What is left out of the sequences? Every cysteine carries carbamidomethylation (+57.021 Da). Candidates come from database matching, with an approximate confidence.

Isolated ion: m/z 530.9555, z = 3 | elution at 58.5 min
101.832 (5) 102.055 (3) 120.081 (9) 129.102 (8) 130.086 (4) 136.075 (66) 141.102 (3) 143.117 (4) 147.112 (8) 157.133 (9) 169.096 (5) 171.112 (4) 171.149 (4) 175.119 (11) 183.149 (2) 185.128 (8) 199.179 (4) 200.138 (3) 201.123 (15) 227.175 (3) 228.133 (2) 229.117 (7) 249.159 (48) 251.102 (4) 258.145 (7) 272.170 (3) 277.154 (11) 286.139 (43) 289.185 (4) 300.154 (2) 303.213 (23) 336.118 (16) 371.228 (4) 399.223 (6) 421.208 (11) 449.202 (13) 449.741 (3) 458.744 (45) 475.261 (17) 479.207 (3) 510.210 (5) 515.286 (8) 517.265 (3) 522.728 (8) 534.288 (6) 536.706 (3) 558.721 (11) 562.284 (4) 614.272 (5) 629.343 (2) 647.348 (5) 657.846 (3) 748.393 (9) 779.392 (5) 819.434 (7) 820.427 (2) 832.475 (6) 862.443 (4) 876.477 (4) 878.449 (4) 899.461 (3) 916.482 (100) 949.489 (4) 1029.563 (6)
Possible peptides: {"IYGDIIPATTQDKR": "confident, 99%"}
Modified residues: none; Chemical formula: C70H115N19O23; Theoretical neutral mass: 1589.8413 Da; Mass error: +2.1 ppm; Matched intensity: 73%; Bond coverage: 10 of 13; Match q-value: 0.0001; Residues the ladder does not order: I1-Y2, T10-D12
Fragment ions:
101.832 (5) [n/a] 102.055 (3) [n/a] 120.081 (9) [n/a] 129.102 (8) [n/a] 130.086 (4) [n/a] 136.075 (66) [immonium Y] 141.102 (3) [int(PA-CO)] 143.117 (4) [n/a] 147.112 (8) [n/a] 157.133 (9) [n/a] 169.096 (5) [int(PA)] 171.112 (4) [n/a] 171.149 (4) [n/a] 175.119 (11) [y1] 183.149 (2) [n/a] 185.128 (8) [n/a] 199.179 (4) [int(II-CO)] 200.138 (3) [n/a] 201.123 (15) [int(DI-CO)] 227.175 (3) [int(II)] 228.133 (2) [n/a] 229.117 (7) [int(DI)] 249.159 (48) [a2] 251.102 (4) [n/a] 258.145 (7) [n/a] 272.170 (3) [n/a] 277.154 (11) [b2] 286.139 (43) [int(GDI)] 289.185 (4) [n/a] 300.154 (2) [n/a] 303.213 (23) [y2] 336.118 (16) [int(YGD)] 371.228 (4) [n/a] 399.223 (6) [int(GDII)] 421.208 (11) [a4] 449.202 (13) [b4] 449.741 (3) [y8-H2O²⁺] 458.744 (45) [y8²⁺] 475.261 (17) [n/a] 479.207 (3) [n/a] 510.210 (5) [n/a] 515.286 (8) [y9²⁺] 517.265 (3) [n/a] 522.728 (8) [n/a] 534.288 (6) [a5] 536.706 (3) [n/a] 558.721 (11) [n/a] 562.284 (4) [b5] 614.272 (5) [int(PATTQD)] 629.343 (2) [y11²⁺] 647.348 (5) [y5] 657.846 (3) [y12²⁺] 748.393 (9) [y6] 779.392 (5) [n/a] 819.434 (7) [y7] 820.427 (2) [n/a] 832.475 (6) [n/a] 862.443 (4) [n/a] 876.477 (4) [n/a] 878.449 (4) [n/a] 899.461 (3) [y8-NH3] 916.482 (100) [y8] 949.489 (4) [n/a] 1029.563 (6) [y9]

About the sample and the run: Taxonomy: Marchantia polymorpha. Sample details: run type: fraction series; material: thallus with rhizoids; pooled conditions: Tak-1, Tak-2, Mpfer-1, Mpmri-1; extract: strong cation exchange fractionation; fraction: SCX fraction 6. The proteins were cleaved with trypsin. Tandem mass spectra were obtained on Q Exactive Plus by means of HCD fragmentation.